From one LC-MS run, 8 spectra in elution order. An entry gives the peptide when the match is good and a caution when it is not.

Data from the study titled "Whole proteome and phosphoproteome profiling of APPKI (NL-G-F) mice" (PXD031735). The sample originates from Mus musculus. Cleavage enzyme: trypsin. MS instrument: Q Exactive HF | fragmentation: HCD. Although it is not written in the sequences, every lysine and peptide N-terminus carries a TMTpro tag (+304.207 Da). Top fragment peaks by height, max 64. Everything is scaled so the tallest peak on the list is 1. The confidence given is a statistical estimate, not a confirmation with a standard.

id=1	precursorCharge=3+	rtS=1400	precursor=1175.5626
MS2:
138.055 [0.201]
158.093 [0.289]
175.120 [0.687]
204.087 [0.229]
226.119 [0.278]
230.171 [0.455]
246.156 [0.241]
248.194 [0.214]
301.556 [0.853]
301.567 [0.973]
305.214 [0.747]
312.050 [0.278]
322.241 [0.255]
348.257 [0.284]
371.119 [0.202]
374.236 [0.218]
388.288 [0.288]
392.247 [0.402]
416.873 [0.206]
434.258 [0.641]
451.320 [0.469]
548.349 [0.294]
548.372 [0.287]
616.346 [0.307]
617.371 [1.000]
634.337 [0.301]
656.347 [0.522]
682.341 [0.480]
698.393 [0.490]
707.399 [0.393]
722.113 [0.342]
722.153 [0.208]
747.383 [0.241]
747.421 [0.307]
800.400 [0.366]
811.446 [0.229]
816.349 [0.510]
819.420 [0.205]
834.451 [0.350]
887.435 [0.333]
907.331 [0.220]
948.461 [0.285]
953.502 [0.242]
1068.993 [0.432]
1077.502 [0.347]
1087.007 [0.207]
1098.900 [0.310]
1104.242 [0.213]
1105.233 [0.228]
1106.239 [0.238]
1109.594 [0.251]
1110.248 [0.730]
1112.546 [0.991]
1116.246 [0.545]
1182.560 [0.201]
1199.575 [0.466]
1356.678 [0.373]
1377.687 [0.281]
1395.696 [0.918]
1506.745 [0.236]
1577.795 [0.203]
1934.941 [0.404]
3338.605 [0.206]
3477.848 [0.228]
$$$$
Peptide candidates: {"SRS[Phospho]PSQQRLS[Phospho]PQGQQPVSPQSGSPQQQR": "low", "SRS[Phospho]PS[Phospho]QQRLSPQGQQPVSPQSGSPQQQR": "very low", "SRSPSQQRLS[Phospho]PQGQQPVS[Phospho]PQSGSPQQQR": "very low"}
Too few site-determining ions to place the modification firmly.
Peak assignments (best match):
- 617.371: b3-98
- 1112.546: y10
- 1395.696: y13
- 305.214: tag ion
- 175.120: y1
- 656.347: y5
- 1199.575: y11
- 392.247: b1
- 1356.678: y25-98(2+)
- 800.400: y7
- 887.435: y8
- 548.349: b2
- 158.093: y1-17
- 1377.687: y13-18
- 747.383: b10-98(2+)
- 1506.745: y14-17
- 1182.560: y11-17

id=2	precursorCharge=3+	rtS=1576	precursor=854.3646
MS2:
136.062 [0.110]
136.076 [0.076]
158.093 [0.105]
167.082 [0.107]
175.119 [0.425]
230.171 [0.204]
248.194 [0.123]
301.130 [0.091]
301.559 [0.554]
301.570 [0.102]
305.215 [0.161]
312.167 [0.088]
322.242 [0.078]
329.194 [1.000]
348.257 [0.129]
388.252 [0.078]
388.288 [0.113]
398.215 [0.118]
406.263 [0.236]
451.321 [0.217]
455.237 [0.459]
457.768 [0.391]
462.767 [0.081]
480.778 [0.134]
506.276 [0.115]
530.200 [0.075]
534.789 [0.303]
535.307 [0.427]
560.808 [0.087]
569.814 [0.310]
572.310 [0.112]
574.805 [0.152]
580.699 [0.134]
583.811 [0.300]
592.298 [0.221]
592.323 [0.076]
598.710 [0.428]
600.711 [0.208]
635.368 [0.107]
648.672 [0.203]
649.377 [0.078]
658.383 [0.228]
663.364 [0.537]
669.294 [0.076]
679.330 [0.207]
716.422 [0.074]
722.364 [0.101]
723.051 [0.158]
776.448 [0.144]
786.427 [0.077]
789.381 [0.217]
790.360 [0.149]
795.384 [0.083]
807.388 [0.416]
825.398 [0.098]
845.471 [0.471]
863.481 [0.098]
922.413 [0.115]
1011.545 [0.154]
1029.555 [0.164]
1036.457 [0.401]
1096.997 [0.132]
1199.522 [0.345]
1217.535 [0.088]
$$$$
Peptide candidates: {"TEQLSPS[Phospho]HYNDQSHGS[Phospho]PGR": "medium", "TEQLS[Phospho]PSHYNDQSHGS[Phospho]PGR": "very low"}
Too few site-determining ions to place the modification firmly.
Peak assignments (best match):
- 329.194: y3
- 663.364: b3
- 845.471: b5-18
- 455.237: y5-98
- 535.307: b2
- 175.119: y1
- 807.388: y8-98
- 1036.457: y10-98
- 1199.522: y11-98
- 583.811: b8-98(2+)
- 406.263: b1
- 592.298: y6-98
- 679.330: y7-98
- 1029.555: b7-98
- 305.215: tag ion
- 776.448: b4
- 398.215: y4-98
- 922.413: y9-98
- 635.368: a3
- 158.093: y1-17
- 722.364: b10-98(2+)
- 863.481: b5
- 301.130: int HY
- 312.167: y3-17
- 136.076: imm. Y
- 530.200: int HYND

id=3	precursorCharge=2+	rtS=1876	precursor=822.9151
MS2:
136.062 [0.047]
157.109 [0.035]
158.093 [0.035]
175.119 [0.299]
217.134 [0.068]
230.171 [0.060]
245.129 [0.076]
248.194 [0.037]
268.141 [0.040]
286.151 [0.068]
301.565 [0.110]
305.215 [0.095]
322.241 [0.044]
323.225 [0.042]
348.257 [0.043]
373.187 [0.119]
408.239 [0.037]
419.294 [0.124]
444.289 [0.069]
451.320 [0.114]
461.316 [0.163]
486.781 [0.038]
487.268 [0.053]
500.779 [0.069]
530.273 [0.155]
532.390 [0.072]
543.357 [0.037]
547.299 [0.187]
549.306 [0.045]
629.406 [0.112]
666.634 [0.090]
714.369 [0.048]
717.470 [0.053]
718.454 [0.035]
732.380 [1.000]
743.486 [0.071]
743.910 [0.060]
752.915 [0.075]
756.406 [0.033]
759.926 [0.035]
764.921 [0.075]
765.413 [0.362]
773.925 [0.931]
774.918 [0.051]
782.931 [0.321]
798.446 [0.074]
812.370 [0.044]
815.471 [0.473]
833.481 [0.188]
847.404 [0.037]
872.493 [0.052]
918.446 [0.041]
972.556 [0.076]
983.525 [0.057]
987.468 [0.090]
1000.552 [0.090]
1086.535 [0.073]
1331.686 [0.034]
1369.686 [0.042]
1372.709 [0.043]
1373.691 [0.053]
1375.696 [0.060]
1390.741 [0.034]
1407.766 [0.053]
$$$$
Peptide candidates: {"RVS[Phospho]ADGQPFQR": "high"}
Peak assignments:
- 732.380: y6
- 773.925: parent-98(2+)
- 815.471: b5-98
- 175.119: y1
- 547.299: y4
- 461.316: b1
- 530.273: y4-17
- 373.187: int QPF
- 629.406: b3-98
- 305.215: tag ion
- 1000.552: b7-98
- 987.468: y9-98
- 245.129: int PF
- 1086.535: y10-98
- 532.390: a2
- 500.779: b7-98(2+)
- 286.151: y2-17
- 217.134: int PF-28
- 872.493: b6-98
- 549.306: b8-98(2+)
- 918.446: y8
- 543.357: b2-17
- 847.404: y7
- 408.239: b5-98(2+)
- 158.093: y1-17
- 157.109: y1-18

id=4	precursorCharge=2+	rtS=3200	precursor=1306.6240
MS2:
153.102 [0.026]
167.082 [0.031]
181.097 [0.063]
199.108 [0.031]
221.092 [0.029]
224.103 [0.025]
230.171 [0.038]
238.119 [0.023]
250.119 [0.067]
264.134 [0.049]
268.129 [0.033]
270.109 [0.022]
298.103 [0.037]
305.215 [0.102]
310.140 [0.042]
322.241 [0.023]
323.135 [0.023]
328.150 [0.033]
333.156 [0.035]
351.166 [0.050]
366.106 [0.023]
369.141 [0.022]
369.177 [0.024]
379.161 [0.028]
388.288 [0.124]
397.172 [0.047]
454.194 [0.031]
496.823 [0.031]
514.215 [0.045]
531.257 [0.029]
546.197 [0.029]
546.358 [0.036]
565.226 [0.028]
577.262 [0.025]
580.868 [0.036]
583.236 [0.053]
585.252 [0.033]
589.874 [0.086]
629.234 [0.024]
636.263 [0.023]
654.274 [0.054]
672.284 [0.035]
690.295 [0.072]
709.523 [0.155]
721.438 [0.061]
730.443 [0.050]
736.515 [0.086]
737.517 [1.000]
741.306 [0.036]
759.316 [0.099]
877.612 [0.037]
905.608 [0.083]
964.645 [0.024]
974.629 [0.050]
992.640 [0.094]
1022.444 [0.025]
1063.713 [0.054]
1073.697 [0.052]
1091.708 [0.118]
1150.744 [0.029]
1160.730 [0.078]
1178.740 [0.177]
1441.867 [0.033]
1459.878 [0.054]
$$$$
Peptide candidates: {"KPASVSPTT[Phospho]PTS[Phospho]PTEGEAS": "low", "KPASVSPT[Phospho]TPTS[Phospho]PTEGEAS": "very low"}
Too few site-determining ions to place the modification firmly.
Peak assignments (best match):
- 737.517: b1
- 1178.740: b6
- 709.523: a1
- 1091.708: b5
- 305.215: tag ion
- 759.316: y8-98
- 992.640: b4
- 905.608: b3
- 1160.730: b6-18
- 690.295: y7
- 181.097: int PT-18
- 1063.713: a5
- 1459.878: b9-98
- 1073.697: b5-18
- 730.443: b9-98(2+)
- 974.629: b4-18
- 514.215: int PTEGE
- 310.140: int PTE-18
- 877.612: a3
- 672.284: y7-18
- 585.252: int PTEGEA
- 328.150: int PTE
- 199.108: int PT
- 1150.744: a6
- 964.645: a4
- 366.106: int PTS[Phospho]

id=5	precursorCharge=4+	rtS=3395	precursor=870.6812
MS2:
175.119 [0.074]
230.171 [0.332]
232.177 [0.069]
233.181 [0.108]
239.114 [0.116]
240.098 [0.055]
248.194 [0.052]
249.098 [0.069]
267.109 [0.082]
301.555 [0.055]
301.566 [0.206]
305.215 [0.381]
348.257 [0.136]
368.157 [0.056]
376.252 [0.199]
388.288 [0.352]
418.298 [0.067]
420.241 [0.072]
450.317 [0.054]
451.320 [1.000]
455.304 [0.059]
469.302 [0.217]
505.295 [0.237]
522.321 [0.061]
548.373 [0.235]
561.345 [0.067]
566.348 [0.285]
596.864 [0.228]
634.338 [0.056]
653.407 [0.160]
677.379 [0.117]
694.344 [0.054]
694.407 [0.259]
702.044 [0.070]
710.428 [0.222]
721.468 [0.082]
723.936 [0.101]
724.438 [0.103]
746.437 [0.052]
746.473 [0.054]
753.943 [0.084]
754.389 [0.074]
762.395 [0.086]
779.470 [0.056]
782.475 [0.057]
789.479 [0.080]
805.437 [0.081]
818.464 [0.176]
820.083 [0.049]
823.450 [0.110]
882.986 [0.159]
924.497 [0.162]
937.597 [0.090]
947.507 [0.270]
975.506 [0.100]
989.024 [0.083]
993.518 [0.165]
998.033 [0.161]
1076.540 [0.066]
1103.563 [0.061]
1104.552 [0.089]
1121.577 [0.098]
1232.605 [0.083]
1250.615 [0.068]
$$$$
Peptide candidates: {"AEKPSALNSEEETHEQS[Phospho]TEQDK": "fairly high", "AEKPSALNSEEETHEQST[Phospho]EQDK": "very low"}
Too few site-determining ions to place the modification firmly.
Peak assignments (best match):
- 451.320: y1
- 305.215: tag ion
- 566.348: y2
- 947.507: b12(2+)
- 694.407: y3
- 505.295: b2
- 596.864: b6(2+)
- 710.428: b8(2+)
- 469.302: b3(2+)
- 376.252: b1
- 818.464: b10(2+)
- 993.518: y6-98
- 924.497: y5
- 998.033: b13(2+)
- 653.407: b7(2+)
- 882.986: b11(2+)
- 348.257: a1
- 677.379: y3-17
- 239.114: int TH
- 823.450: y4
- 1121.577: y7-98
- 937.597: b3
- 753.943: b9(2+)
- 989.024: b13-18(2+)
- 267.109: int HE
- 805.437: y4-18
- 754.389: b15(3+)
- 249.098: int HE-18
- 1250.615: y8-98
- 561.345: b5(2+)
- 368.157: int ETH
- 694.344: y9-98(2+)
- 746.437: int EKPS

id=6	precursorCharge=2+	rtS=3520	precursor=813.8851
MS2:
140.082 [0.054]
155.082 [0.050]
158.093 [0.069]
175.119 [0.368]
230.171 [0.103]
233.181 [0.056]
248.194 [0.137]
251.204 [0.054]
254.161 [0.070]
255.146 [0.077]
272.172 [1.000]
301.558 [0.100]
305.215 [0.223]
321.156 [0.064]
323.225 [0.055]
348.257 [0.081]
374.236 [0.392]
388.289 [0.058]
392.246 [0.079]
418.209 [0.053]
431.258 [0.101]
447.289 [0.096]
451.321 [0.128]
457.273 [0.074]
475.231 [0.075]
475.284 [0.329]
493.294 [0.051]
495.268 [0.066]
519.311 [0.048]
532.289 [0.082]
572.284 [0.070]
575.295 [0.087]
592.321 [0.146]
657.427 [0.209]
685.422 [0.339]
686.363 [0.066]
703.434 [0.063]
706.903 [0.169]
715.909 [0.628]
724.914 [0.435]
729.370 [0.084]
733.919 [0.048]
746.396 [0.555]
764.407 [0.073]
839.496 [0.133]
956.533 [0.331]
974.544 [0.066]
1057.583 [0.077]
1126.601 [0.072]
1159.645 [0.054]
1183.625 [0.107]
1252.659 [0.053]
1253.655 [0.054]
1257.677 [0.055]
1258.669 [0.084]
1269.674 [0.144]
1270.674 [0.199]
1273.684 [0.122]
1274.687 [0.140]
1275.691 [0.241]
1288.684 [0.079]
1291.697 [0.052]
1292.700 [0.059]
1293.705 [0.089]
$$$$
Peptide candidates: {"S[Phospho]TPLPGPPGS[Phospho]PR": "low", "ST[Phospho]PLPGPPGS[Phospho]PR": "very low"}
Too few site-determining ions to place the modification firmly.
Peak assignments (best match):
- 272.172: y2
- 746.396: y8-98
- 175.119: y1
- 685.422: b4-98
- 956.533: y10-98
- 475.284: b2-98
- 305.215: tag ion
- 592.321: y6-98
- 839.496: b6-98
- 1057.583: y11-98
- 255.146: y2-17
- 254.161: y2-18
- 158.093: y1-17
- 495.268: y5-98

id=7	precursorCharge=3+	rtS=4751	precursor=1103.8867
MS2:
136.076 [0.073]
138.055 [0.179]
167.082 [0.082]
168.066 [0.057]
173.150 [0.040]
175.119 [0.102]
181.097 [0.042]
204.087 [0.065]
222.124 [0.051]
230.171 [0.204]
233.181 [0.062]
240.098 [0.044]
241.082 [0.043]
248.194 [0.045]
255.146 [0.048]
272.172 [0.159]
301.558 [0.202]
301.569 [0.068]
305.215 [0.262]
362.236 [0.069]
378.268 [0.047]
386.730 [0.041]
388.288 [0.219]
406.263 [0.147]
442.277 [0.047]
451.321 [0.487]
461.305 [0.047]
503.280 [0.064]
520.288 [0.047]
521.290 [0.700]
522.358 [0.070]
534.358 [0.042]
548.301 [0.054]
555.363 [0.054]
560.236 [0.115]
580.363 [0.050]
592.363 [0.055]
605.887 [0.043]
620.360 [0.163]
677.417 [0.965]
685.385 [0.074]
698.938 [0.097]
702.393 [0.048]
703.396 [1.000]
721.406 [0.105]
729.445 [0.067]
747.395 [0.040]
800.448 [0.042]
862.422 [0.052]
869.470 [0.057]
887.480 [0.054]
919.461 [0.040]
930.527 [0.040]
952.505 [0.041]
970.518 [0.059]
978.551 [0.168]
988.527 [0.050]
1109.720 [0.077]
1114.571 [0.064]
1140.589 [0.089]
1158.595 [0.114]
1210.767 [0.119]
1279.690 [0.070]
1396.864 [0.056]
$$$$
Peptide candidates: {"TDVTPS[Phospho]TTS[Phospho]PPSYDSVTKPEK": "low", "TDVTPST[Phospho]TS[Phospho]PPSYDSVTKPEK": "very low", "TDVT[Phospho]PSTTS[Phospho]PPSYDSVTKPEK": "very low", "TDVTPSTT[Phospho]S[Phospho]PPSYDSVTKPEK": "very low"}
Too few site-determining ions to place the modification firmly.
Peak assignments (best match):
- 703.396: b4-18
- 677.417: y3
- 521.290: b2
- 451.321: y1
- 305.215: tag ion
- 978.551: y12(2+)
- 620.360: b3
- 406.263: b1
- 1210.767: y5
- 560.236: int PPSYD
- 721.406: b4
- 698.938: y7(2+)
- 1109.720: y4
- 136.076: imm. Y
- 503.280: b2-18
- 1396.864: y7
- 592.363: a3
- 555.363: y4(2+)
- 887.480: b6-98
- 580.363: y2
- 988.527: b7-98
- 378.268: a1
- 605.887: y5(2+)
- 800.448: b5-18
- 534.358: int TK

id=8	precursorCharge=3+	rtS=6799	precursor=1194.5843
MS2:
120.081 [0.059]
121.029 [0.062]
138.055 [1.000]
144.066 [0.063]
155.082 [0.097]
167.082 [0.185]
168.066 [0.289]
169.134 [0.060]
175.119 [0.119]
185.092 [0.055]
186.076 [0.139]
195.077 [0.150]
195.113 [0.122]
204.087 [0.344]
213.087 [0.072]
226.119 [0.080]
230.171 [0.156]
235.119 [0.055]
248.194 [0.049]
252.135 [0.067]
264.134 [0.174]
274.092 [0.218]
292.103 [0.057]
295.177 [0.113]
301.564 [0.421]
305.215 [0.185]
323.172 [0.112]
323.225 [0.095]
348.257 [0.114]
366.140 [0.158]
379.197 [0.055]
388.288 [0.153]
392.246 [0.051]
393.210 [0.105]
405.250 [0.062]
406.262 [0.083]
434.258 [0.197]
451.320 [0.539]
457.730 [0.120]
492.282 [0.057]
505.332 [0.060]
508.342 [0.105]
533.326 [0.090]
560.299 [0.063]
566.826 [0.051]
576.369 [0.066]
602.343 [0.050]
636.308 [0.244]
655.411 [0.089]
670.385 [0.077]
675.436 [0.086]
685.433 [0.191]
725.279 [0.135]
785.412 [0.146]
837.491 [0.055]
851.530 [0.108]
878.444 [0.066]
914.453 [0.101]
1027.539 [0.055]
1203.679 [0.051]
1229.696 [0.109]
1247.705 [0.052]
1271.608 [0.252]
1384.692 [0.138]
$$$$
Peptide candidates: {"EVHDELEDLPSPPPPLS[Phospho]PPPTTS[Phospho]PHK": "very low", "EVHDELEDLPS[Phospho]PPPPLSPPPTTS[Phospho]PHK": "very low", "EVHDELEDLPSPPPPLS[Phospho]PPPTT[Phospho]SPHK": "very low", "EVHDELEDLPSPPPPLS[Phospho]PPPT[Phospho]TSPHK": "very low"}
Too few site-determining ions to place the modification firmly.
Peak assignments (best match):
- 451.320: y1
- 1271.608: b8
- 636.308: b8(2+)
- 434.258: b1
- 685.433: y3
- 305.215: tag ion
- 785.412: b4
- 1384.692: b9
- 457.730: b5(2+)
- 393.210: b4(2+)
- 914.453: b5
- 533.326: b2
- 406.262: a1
- 670.385: b3
- 405.250: int PPPL
- 505.332: a2
- 1027.539: b6
- 379.197: int PSPP
- 1247.705: y9-98